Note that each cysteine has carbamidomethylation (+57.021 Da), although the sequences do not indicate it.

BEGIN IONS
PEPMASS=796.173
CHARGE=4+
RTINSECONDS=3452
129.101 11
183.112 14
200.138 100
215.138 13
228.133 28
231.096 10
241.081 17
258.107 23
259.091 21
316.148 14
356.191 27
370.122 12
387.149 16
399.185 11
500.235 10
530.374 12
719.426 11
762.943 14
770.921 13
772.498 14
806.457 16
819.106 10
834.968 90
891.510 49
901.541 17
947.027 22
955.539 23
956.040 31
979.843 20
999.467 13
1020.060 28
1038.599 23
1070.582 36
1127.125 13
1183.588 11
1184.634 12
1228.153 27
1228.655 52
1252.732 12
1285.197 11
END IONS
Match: NLQEEISDLTEQLGSSGKTIHELEKVRK (99%)
Modified residues: none
Monoisotopic mass: 3180.6626 Da
Matched intensity: 88%
Bond coverage: 18 of 27
Precursor neutral mass: 3180.663 Da
Order not shown by the fragments: N1-L2, E4-I6, G17-K18, T19-I20, L23-E24, K25-K28
Peak labels: 129.101 (y1-18), 200.138 (a2), 215.138 (int(LT)), 228.133 (b2), 231.096 (int(TE)), 241.081 (int(EE-18)), 258.107 (int(QE)), 259.091 (int(EE)), 316.148 (int(ISD)), 356.191 (b3), 387.149 (int(QEE)), 500.235 (int(LQEE)), 530.374 (y4), 719.426 (y12^2), 762.943 (y13^2), 772.498 (y6), 806.457 (y14^2), 819.106 (y22^3), 834.968 (y15^2), 891.510 (y16^2), 901.541 (y7), 947.027 (y17-17^2), 955.539 (y17^2), 956.040 (y17^2 iso1), 1020.060 (y18^2), 1038.599 (y8), 1070.582 (y19^2), 1127.125 (y20^2), 1184.634 (y21^2), 1228.153 (y22^2), 1228.655 (y22^2 iso1), 1252.732 (y10)

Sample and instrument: Sample organism: Homo sapiens. Sample conditions: clinical group: histologically normal; time: fetal; material: heart; extract: basic reversed-phase peptide fractionation; method: basic reversed-phase fractionation, LTQ Orbitrap Elite; fraction: 05. Cleavage enzyme: trypsin. Method used for fragmentation: HCD.